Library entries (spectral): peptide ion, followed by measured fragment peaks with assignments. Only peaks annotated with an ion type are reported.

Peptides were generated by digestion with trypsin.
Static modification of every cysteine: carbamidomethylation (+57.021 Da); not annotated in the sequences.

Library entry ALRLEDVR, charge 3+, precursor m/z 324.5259
* mz: 102.055, y: 5, label: imm. E
* mz: 157.133, y: 19, label: a2+
* mz: 158.092, y: 7, label: y1-NH3+
* mz: 171.118, y: 3, label: b3++
* mz: 175.119, y: 40, label: y1+
* mz: 185.128, y: 4, label: b2+
* mz: 219.149, y: 4, label: b4-NH3++
* mz: 257.160, y: 5, label: y2-NH3+
* mz: 274.187, y: 100, label: y2+
* mz: 341.229, y: 9, label: b3+
* mz: 389.214, y: 10, label: y3+
* mz: 394.224, y: 14, label: y6++
* mz: 399.235, y: 3, label: int RLE
* mz: 450.766, y: 19, label: y7++
* mz: 512.318, y: 4, label: int LRLE
* mz: 514.261, y: 19, label: int RLED
* mz: 518.257, y: 4, label: y4+
* mz: 631.340, y: 5, label: y5+
Est. probability: 99%

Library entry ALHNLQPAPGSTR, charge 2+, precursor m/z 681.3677
* mz: 110.071, y: 35, label: imm. H
* mz: 175.119, y: 9, label: y1+
* mz: 252.109, y: 17, label: int HN
* mz: 304.176, y: 4, label: b3-H2O+
* mz: 322.187, y: 35, label: b3+
* mz: 365.193, y: 5, label: int LHN
* mz: 408.236, y: 3, label: a4+
* mz: 436.229, y: 19, label: b4+
* mz: 493.251, y: 10, label: int HNLQ
* mz: 517.272, y: 15, label: y5+
* mz: 549.314, y: 16, label: b5+
* mz: 580.792, y: 3, label: y11-NH3++
* mz: 589.305, y: 29, label: y11++
* mz: 660.347, y: 3, label: b6-NH3+
* mz: 672.855, y: 4, label: prec-NH3++
* mz: 677.373, y: 12, label: b6+
* mz: 685.361, y: 100, label: y7+
* mz: 795.406, y: 3, label: y8-H2O+
* mz: 796.400, y: 4, label: y8-NH3+
* mz: 813.418, y: 28, label: y8+
* mz: 926.504, y: 27, label: y9+
* mz: 1040.547, y: 39, label: y10+
Est. probability: 99%